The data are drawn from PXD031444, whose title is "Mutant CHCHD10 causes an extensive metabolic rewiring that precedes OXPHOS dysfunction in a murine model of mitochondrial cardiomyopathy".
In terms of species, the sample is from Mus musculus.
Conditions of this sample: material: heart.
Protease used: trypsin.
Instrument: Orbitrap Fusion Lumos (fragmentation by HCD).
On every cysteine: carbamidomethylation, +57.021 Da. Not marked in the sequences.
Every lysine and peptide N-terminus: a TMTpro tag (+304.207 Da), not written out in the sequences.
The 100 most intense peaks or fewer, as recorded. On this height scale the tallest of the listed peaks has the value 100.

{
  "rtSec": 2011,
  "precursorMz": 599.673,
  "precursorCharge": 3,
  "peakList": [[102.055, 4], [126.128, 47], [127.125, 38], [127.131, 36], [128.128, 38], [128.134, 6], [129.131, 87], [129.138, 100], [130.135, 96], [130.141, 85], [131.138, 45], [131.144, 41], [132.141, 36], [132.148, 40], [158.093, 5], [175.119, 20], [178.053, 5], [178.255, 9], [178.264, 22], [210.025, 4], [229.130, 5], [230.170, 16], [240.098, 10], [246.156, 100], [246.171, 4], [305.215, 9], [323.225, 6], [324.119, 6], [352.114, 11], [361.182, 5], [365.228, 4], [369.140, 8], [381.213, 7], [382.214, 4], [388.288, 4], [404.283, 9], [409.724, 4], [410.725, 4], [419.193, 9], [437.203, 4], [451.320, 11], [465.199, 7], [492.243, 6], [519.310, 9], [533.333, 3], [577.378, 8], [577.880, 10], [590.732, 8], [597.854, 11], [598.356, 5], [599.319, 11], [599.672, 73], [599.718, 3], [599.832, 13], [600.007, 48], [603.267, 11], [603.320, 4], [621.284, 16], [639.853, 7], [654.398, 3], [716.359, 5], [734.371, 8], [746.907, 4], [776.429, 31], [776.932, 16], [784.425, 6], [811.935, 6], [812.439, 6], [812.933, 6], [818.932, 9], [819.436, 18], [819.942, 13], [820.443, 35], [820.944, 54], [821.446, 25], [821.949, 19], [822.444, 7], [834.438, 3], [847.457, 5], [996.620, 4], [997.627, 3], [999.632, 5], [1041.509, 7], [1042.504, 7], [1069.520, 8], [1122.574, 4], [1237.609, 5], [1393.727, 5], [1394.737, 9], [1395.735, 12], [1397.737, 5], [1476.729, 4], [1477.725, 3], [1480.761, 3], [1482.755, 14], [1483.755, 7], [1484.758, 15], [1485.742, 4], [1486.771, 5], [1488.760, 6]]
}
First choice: VDKNEIEDAR (near certain)
Modified residues: only the fixed ones | Calculated monoisotopic mass: 1795.9925 Da | Source protein: NAD-capped RNA hydrolase NUDT12 (Nudt12, Q9DCN1) | Residues whose order the peaks leave open: K3-N4
Interpreted peaks:
y2: 246.156
reporter: 129.138
reporter: 130.135
reporter: 129.131
reporter: 130.141
parent^3: 599.672
parent^3 M+1: 600.007
reporter: 126.128
reporter: 131.138
reporter: 131.144
reporter: 132.148
reporter: 127.125
reporter: 128.128
reporter: 132.141
reporter: 127.131
b8^2: 776.429
y1: 175.119
b8^2 M+1: 776.932
b5^2: 597.854
b1: 404.283
whole tag: 305.215
b2: 519.310
y8^2: 639.853
reporter: 128.134
y1-17: 158.093
y9: 1393.727
b5^2 M+1: 598.356
y2-17: 229.130
y3: 361.182
E immonium: 102.055
b6^2: 654.398
b4^2: 533.333